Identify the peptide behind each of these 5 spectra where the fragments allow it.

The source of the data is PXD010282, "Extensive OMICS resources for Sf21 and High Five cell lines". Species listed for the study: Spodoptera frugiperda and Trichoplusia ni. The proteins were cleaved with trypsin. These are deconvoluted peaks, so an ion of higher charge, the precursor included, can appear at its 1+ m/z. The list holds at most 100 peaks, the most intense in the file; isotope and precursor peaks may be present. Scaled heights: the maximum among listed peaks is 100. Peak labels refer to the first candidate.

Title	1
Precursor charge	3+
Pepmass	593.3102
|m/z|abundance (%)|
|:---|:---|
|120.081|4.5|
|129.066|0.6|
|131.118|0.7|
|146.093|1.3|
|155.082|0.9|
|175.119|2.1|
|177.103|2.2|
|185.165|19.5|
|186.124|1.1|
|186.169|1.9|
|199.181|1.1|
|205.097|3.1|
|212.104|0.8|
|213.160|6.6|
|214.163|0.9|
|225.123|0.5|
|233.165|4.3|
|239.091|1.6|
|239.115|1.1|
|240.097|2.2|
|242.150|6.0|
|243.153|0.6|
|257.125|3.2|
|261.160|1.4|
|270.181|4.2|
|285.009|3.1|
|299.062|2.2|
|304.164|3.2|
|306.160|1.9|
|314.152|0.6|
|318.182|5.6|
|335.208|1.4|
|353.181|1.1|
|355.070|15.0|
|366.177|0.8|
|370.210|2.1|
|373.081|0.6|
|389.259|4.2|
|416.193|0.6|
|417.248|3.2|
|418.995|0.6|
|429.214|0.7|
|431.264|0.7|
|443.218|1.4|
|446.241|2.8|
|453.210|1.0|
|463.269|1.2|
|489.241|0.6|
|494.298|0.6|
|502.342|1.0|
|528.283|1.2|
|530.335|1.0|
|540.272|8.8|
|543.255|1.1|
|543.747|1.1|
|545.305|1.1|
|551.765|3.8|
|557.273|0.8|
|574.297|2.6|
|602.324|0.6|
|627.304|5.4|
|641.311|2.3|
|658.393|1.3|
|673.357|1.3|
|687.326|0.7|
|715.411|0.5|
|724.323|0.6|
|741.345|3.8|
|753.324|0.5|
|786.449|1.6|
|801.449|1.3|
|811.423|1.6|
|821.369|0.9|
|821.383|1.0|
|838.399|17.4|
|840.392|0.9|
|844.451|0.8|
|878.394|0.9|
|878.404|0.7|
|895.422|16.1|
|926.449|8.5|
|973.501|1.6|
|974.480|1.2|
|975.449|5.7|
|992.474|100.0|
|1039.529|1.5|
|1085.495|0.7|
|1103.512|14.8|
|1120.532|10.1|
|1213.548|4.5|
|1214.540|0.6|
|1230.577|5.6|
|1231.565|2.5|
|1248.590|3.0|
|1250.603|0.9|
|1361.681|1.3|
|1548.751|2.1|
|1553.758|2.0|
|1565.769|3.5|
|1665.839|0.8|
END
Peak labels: 120.08 is Imm-F, 155.08 is internal PG, 175.12 is y1, 177.10 is internal GF-CO, 185.17 is a2, 186.17 is a2+i, 205.10 is internal GF, 212.10 is internal PN, 213.16 is b2, 214.16 is b2+i, 233.17 is internal FL-CO, 242.15 is internal LQ, 243.15 is internal LQ+i, 257.13 is internal QQ, 261.16 is internal FL, 270.18 is b3, 304.16 is internal VGF, 306.16 is y2, 314.15 is y5(2+), 318.18 is internal GFL, 366.18 is internal PGPN, 370.21 is internal LQQ, 417.25 is b4, 443.22 is y3, 446.24 is internal GFLQ, 453.21 is internal PGPNS, 502.34 is a5, 530.34 is b5, 540.27 is y4, 551.77 is y10-H2O(2+), 627.30 is y5, 658.39 is b6, 724.32 is y6-NH3, 741.35 is y6, 786.45 is b7, 821.37 is y7-NH3, 838.40 is y7, 878.39 is y8-NH3, 895.42 is y8, 975.45 is y9-NH3, 992.47 is y9, 1103.51 is y10-NH3, 1120.53 is y10, 1230.58 is y11-H2O, 1231.57 is y11-NH3, 1248.59 is y11, 1361.68 is y12, 1548.75 is y14-NH3, 1565.77 is y14
Proposed sequence: LVGFLQQPGPNSPHMR (99%)
Mods: none
Explained intensity: 78%
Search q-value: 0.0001
Protein: Protein DEK (LOC113494226, A0A7E5VIU7)
Organism: Trichoplusia ni

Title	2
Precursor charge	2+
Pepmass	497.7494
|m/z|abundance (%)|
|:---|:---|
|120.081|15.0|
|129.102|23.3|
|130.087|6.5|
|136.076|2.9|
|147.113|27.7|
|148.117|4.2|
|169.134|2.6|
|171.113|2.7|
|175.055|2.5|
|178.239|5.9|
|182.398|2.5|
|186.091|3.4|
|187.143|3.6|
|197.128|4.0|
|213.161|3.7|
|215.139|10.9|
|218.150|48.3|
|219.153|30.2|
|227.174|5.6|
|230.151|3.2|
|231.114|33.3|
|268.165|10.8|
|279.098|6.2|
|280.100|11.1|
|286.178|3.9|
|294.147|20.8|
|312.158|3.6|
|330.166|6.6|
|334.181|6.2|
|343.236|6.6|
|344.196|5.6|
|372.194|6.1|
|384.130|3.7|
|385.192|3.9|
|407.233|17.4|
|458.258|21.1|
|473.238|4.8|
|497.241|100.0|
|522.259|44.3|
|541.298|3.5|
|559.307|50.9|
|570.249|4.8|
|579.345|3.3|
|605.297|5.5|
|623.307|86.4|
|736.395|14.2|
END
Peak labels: 120.08 is Imm-F, 129.10 is y1-H2O, 130.09 is y1-NH3, 147.11 is y1, 148.12 is y1+i, 187.14 is internal LT-CO, 197.13 is internal LT-H2O, 215.14 is internal LT, 230.15 is y2-CH4SO, 231.11 is a2, 294.15 is y2, 312.16 is y5(2+), 330.17 is internal LTD, 343.24 is y3-CH4SO, 344.20 is a3, 372.19 is b3, 407.23 is y3, 473.24 is b4, 522.26 is y4, 559.31 is y5-CH4SO, 570.25 is b5-H2O, 605.30 is y5-H2O, 623.31 is y5, 736.40 is y6
Proposed sequence: [Gln->pyro-Glu]-QFLTDLM[Oxidation]K (99%)
Mods: cyclisation to pyroglutamate on the N-terminus and oxidation on M7
Explained intensity: 59%
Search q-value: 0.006

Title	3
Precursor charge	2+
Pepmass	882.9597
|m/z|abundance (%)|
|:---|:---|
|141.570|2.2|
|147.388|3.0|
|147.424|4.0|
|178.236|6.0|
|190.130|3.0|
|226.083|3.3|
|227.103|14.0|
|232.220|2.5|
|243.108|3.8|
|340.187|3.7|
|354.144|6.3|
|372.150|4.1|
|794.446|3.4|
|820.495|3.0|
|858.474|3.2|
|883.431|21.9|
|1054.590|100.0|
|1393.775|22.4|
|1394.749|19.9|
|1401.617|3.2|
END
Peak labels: 226.08 is b2-H2O, 227.10 is internal PE, 243.11 is internal NQ, 340.19 is internal PEI, 354.14 is b3-H2O, 372.15 is b3, 858.47 is y7, 1054.59 is y9, 1393.78 is y12
Proposed sequence: ENQPEIPVSPIREEK (60%)

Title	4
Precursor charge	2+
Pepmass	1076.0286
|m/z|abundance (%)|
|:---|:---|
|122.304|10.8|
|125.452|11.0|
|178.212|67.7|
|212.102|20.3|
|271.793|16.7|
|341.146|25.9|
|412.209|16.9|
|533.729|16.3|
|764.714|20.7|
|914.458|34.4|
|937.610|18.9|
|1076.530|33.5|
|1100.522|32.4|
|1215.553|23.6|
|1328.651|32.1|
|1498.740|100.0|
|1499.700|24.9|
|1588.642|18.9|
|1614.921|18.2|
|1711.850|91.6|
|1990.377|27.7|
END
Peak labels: 212.10 is b2, 341.15 is b3, 914.46 is y8, 1100.52 is y10, 1215.55 is y11, 1328.65 is y12, 1498.74 is y14, 1711.85 is y16
Proposed sequence: NPEVNVGILDADIC[Carbamidomethyl]GPSQPR (90%)
Mods: carbamidomethylation on C14
Explained intensity: 54%
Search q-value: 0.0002
Protein: Cytosolic Fe-S cluster assembly factor NUBP1 homolog (LOC113498104, A0A7E5VZS9)
Organism: Trichoplusia ni

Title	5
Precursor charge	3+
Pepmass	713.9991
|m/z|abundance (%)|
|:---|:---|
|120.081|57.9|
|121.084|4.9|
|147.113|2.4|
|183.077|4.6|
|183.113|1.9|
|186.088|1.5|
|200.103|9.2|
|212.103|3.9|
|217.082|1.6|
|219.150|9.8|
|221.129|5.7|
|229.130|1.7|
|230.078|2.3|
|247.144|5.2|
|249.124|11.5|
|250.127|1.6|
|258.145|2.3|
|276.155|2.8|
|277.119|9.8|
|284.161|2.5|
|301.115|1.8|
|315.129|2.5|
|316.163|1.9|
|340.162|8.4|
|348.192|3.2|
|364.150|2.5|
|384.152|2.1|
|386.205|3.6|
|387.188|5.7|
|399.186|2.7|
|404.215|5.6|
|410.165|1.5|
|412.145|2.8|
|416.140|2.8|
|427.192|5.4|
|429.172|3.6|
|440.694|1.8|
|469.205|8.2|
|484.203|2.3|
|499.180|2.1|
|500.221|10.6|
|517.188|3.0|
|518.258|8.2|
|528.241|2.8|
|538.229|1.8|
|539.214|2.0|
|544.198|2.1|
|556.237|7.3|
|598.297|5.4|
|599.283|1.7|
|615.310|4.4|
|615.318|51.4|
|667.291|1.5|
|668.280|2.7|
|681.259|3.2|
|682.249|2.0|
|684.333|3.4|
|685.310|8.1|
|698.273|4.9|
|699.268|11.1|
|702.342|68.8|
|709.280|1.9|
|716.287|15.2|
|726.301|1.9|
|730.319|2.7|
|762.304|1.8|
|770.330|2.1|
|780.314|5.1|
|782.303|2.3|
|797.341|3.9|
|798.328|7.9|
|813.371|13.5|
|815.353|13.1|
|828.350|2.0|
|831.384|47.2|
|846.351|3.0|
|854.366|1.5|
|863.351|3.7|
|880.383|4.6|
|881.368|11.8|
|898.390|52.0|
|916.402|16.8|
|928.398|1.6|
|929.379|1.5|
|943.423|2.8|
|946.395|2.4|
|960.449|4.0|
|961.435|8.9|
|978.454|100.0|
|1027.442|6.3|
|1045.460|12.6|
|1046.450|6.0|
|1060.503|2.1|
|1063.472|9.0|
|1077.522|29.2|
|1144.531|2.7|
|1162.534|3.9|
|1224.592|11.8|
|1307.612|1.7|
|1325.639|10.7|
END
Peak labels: 120.08 is Imm-F, 121.08 is Imm-F+i, 147.11 is y1, 183.08 is b2-NH3, 186.09 is internal NA, 200.10 is b2, 212.10 is internal PN, 217.08 is internal DT, 219.15 is internal FV-CO, 221.13 is internal TF-CO, 230.08 is internal DN, 247.14 is internal FV, 249.12 is internal TF, 250.13 is internal TF+i, 258.15 is y2-H2O, 276.16 is y2, 277.12 is internal FE, 301.12 is internal DNA, 315.13 is b3, 340.16 is internal PNQ, 348.19 is internal VTF, 364.15 is internal FES, 386.21 is y3-H2O, 387.19 is y3-NH3, 404.22 is y3, 412.15 is b4-NH3, 416.14 is internal DNAD, 427.19 is internal SPNQ, 429.17 is b4, 469.21 is internal PNQE, 518.26 is y4, 615.31 is y5, 684.33 is y6-H2O, 685.31 is y6-NH3, 698.27 is b7-H2O, 702.34 is y6, 716.29 is b7, 797.34 is b8-H2O, 798.33 is b8-NH3, 813.37 is y7-H2O, 815.35 is b8, 831.38 is y7, 898.39 is b9-H2O, 916.40 is b9, 960.45 is y8-H2O, 961.44 is y8-NH3, 978.45 is y8, 1045.46 is b10-H2O, 1046.45 is b10-NH3, 1060.50 is y9-NH3, 1063.47 is b10, 1077.52 is y9, 1144.53 is b11-H2O, 1162.53 is b11, 1224.59 is y10, 1325.64 is y11
Proposed sequence: AQDNADTVTFVFESPNQEK (99%)
Mods: none
Explained intensity: 78%
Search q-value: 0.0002